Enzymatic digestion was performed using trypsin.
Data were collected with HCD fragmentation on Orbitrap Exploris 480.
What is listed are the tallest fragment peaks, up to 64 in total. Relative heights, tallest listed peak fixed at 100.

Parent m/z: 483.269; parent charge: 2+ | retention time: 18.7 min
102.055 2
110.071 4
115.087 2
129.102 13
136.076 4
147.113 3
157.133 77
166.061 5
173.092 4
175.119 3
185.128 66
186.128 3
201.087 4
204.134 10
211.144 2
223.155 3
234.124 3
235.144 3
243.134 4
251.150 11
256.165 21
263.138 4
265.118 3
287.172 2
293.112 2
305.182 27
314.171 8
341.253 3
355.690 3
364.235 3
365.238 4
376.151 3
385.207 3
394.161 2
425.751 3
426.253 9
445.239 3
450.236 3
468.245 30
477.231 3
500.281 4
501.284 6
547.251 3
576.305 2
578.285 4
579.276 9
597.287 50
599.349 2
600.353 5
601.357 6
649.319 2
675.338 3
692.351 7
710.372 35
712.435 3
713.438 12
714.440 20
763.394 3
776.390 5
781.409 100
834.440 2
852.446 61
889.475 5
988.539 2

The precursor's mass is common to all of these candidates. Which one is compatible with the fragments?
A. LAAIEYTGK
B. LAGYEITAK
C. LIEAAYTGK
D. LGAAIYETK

LAAIEYTGK, labeled A.

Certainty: 0.99
Identified fragments: 102.055 imm. E | 129.102 y1-H2O | 136.076 imm. Y | 147.113 y1 | 157.133 a2 | 185.128 b2 | 204.134 y2 | 243.134 internal IE | 256.165 b3 | 265.118 internal YT | 287.172 y3-H2O | 293.112 internal EY | 305.182 y3 | 314.171 internal AIE | 355.690 y6²⁺ | 376.151 internal EYT-H2O | 385.207 internal AAIE | 394.161 internal EYT | 450.236 y4-H2O | 468.245 y4 | 477.231 internal AIEY | 579.276 y5-H2O | 597.287 y5 | 710.372 y6 | 763.394 y7-H2O | 781.409 y7 | 834.440 y8-H2O | 852.446 y8
Likely interfering peptide: LHLVPVER (2+, m/z 481.79): 175.119 y1 | 251.150 b2 | 364.235 b3 | 500.281 y4 | 599.349 y5 | 712.435 y6